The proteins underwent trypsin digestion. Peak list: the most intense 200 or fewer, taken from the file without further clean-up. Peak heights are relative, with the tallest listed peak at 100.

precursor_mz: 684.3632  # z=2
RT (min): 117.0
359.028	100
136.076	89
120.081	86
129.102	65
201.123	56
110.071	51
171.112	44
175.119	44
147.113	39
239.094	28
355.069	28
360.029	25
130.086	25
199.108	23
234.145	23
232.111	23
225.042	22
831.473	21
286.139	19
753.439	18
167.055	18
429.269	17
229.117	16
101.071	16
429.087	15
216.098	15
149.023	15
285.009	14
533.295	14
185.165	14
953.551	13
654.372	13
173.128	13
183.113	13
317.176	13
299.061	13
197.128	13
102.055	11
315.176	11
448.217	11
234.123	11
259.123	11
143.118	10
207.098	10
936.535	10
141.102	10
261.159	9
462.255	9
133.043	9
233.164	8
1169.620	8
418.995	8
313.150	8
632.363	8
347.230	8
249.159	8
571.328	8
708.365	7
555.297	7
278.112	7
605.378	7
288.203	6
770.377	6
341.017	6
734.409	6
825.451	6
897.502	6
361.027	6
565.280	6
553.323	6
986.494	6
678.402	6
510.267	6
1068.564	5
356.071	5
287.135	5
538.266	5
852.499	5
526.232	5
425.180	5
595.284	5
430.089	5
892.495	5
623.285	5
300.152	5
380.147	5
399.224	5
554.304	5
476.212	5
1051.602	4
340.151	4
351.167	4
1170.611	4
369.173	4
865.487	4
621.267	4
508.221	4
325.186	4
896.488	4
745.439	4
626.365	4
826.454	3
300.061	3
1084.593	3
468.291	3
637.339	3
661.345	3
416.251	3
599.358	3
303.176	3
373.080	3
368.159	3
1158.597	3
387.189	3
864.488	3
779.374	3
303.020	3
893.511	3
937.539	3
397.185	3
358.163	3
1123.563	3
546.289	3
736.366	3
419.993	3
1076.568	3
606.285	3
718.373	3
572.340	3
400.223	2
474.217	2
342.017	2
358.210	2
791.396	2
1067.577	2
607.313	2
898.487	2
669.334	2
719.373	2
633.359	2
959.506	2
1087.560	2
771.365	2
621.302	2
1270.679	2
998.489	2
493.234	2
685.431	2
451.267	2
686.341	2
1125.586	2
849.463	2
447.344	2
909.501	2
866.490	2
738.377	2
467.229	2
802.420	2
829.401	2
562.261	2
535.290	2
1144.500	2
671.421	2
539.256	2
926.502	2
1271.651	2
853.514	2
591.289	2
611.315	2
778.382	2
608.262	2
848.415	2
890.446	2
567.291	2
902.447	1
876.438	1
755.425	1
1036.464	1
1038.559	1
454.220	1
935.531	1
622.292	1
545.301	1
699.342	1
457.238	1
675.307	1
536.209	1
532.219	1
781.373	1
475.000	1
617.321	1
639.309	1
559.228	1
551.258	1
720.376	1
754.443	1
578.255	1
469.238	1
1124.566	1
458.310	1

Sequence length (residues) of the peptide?
The peptide is 13 residues long.

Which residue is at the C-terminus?
Lysine, written K.

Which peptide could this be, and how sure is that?
PTGGYFLVADISK, high, 99%

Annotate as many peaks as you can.
136.076: Imm-Y | 120.081: Imm-F | 129.102: y1-H2O | 171.112: a2 | 147.113: y1 | 130.086: y1-NH3 | 199.108: b2 | 234.145: y2 | 286.139: int(VAD) | 216.098: int(TGG) | 533.295: y5 | 448.217: a5 | 462.255: y4 | 1169.620: y11 | 313.150: b4 | 632.363: y6 | 347.230: y3 | 278.112: int(GGY) | 425.180: int(GGYF) | 595.284: a6 | 623.285: b6 | 399.224: int(LVAD) | 476.212: b5 | 745.439: y7 | 368.159: int(GYF) | 387.189: int(ADIS) | 736.366: b7 | 400.223: int(LVAD) isotope | 1270.679: y12 | 1038.559: y9-NH3

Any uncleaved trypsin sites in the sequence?
None.

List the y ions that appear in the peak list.
y1, y2, y3, y4, y5, y6, y7, y11 and y12.

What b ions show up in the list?
b2, b4, b5, b6 and b7.